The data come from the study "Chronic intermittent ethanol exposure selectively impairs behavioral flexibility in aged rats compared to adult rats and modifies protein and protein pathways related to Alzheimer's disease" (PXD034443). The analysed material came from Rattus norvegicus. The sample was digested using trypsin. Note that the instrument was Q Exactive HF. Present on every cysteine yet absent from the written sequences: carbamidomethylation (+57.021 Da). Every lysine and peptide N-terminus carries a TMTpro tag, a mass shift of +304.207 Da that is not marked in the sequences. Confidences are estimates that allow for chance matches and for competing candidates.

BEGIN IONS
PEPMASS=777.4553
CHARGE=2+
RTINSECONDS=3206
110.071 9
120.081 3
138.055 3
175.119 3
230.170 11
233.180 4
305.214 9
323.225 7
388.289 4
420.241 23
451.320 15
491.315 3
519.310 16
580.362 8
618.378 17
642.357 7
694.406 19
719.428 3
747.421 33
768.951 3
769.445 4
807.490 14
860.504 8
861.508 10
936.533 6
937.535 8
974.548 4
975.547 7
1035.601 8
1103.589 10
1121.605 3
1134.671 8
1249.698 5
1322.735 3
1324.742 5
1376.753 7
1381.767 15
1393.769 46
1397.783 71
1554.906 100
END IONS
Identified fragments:
- y1, 451.320
- y2, 580.362
- y3, 694.406
- y4, 807.490
- y5, 936.533
- y6, 1035.601
- y7, 1134.671
- b1, 420.241
- b2, 519.310
- b3, 618.378
- b4, 747.421
- b5, 860.504
- b6, 974.548
- b7, 1103.589
- a2, 491.315
- a4, 719.428
- cleaved tag, 305.214
Top candidate: DVVEINEK 0.99
Modified residues: only the fixed ones
Molecular formula: C56[13C]14H118N12[15N]4O22
Precursor mass error: +0.2 ppm
Share of listed intensity explained: 38%
Bond coverage: 7 of 7
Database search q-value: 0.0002
Protein: Ubiquitin carboxyl-terminal hydrolase CYLD (Cyld, Q66H62)
Protein positions: 88-95
Precursor neutral mass: 1552.896 Da